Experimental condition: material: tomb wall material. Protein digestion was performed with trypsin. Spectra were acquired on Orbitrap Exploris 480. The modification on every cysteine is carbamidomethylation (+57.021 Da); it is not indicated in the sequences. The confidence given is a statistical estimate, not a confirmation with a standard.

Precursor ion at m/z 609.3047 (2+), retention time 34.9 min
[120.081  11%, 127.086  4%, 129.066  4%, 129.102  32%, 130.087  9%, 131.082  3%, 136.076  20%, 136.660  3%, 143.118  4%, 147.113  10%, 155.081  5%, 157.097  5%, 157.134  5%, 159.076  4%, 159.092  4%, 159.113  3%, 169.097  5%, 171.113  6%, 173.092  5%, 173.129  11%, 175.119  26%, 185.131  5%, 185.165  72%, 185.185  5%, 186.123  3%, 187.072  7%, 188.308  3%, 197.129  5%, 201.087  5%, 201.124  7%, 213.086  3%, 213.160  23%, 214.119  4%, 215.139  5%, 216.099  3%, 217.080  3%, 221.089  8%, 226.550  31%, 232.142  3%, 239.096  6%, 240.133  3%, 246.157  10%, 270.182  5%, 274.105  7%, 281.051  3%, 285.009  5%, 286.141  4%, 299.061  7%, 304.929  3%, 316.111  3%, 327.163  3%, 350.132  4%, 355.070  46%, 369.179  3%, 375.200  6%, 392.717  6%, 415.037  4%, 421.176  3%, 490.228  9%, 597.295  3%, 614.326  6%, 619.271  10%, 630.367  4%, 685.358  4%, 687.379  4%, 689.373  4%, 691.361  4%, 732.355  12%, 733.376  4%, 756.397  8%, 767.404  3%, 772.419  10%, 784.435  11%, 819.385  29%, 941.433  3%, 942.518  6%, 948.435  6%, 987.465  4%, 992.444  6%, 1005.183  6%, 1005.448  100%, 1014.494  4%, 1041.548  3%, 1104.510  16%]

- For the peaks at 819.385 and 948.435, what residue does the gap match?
  The interval measures 129.050 and matches glutamate (E), residue mass 129.043.

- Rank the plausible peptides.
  {"IVGESLEDEAR": "very strong"}

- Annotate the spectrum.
  175.119	y1
246.157	y2
375.200	y3
490.228	y4
619.271	y5
732.355	y6
819.385	y7
948.435	y8
1005.448	y9
1104.510	y10
213.160	b2
270.182	b3
185.165	a2
129.102	internal VG-28
157.097	internal VG
159.076	internal GE-28
173.092	internal EA-28
173.129	internal SL-28
187.072	internal GE
201.087	internal EA
201.124	internal SL
274.105	internal GES
286.141	internal VGE

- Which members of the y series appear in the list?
  y1, y2, y3, y4, y5, y6, y7, y8, y9 and y10.

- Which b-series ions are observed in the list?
  b2 and b3.

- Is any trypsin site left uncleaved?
  No, none.

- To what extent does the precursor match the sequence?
  The calculated m/z is 609.3040, so the error is +1.1 ppm.